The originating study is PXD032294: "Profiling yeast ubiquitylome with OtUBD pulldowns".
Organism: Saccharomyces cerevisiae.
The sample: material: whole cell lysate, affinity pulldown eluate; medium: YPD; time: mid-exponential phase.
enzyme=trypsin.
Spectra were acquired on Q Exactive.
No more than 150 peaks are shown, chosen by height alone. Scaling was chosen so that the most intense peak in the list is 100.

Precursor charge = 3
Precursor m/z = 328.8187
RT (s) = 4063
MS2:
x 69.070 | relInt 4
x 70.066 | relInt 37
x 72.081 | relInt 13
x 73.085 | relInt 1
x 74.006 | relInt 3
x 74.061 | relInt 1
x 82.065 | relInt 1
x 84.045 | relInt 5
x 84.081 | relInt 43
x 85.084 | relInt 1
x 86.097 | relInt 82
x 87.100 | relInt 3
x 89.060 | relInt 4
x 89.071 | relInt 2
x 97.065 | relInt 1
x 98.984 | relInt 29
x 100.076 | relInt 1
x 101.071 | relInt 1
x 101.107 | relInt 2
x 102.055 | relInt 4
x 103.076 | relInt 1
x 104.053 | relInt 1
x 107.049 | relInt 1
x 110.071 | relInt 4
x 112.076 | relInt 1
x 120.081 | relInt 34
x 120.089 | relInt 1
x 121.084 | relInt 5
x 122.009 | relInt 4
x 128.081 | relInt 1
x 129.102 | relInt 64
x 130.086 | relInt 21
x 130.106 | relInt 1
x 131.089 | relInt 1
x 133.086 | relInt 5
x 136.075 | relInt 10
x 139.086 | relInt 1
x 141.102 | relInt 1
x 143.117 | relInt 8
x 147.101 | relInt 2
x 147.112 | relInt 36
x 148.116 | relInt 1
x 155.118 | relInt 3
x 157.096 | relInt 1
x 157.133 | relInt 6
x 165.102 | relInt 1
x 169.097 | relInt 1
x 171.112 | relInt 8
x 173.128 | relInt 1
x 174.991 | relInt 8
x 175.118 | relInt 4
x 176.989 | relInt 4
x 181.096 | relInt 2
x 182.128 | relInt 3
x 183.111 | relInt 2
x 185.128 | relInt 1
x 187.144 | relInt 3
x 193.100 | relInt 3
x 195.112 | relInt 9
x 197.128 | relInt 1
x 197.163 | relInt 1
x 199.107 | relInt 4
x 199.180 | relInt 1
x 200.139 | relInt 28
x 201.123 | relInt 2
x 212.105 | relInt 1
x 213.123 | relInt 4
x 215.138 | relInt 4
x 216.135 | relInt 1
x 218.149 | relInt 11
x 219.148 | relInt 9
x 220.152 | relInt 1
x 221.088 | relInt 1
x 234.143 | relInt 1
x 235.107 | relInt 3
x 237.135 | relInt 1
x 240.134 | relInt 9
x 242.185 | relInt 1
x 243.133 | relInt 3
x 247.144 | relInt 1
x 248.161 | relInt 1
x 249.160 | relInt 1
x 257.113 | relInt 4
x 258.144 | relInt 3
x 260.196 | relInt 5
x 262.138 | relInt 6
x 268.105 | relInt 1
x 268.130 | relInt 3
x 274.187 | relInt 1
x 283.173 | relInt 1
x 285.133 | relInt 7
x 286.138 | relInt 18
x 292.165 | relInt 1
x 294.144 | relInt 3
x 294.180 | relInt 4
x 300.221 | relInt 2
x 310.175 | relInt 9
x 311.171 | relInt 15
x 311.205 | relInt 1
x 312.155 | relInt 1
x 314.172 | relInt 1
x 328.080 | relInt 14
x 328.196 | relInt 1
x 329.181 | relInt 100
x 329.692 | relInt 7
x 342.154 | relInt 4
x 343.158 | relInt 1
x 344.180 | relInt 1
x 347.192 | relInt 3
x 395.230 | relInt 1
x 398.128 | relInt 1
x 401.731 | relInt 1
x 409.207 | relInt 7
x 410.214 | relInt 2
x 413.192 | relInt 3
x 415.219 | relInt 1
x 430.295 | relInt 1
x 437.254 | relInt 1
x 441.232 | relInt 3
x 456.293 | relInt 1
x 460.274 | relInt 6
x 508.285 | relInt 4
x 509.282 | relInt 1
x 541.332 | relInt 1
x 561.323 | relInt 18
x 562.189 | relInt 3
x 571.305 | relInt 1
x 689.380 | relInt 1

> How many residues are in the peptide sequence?
Residue count: 8.

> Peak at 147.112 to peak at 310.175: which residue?
The gap equals 163.063 and corresponds to tyrosine (Y), which has a residue mass of 163.063.

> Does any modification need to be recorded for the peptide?
Yes, record methylthio (MMTS) blocking on C5.

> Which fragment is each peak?
y1 +K (147.112); y1²⁺ (74.061); y2 +Y (310.175); b2 +FH (285.133); b3 +G (342.154); b4 +A (413.192); b5 +C(mmts) (562.189); y1-H2O (129.102); y1-NH3 (130.086); y2-H2O (292.165); immonium K-NH3 (84.081); immonium L/I (86.097); immonium K (101.107); immonium H (110.071); immonium F (120.081); immonium Y (136.075); immonium K-NH3 13C (85.084); immonium L/I 13C (87.100); immonium F 13C (121.084); y1-H2O 13C (130.106); y1-NH3 13C (131.089); y1 13C (148.116); b3 13C (343.158)

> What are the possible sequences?
FHGAC(mmts)LYK
Certainty: very high

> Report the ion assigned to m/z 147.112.
m/z 147.112 is due to y1, that is, the last residue (K), charge 1+.

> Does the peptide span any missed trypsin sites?
No missed sites.

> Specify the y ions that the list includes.
y1 and y2.

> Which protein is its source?
E3 ubiquitin-protein ligase listerin (RKR1, Q04781), residues 1534 to 1541.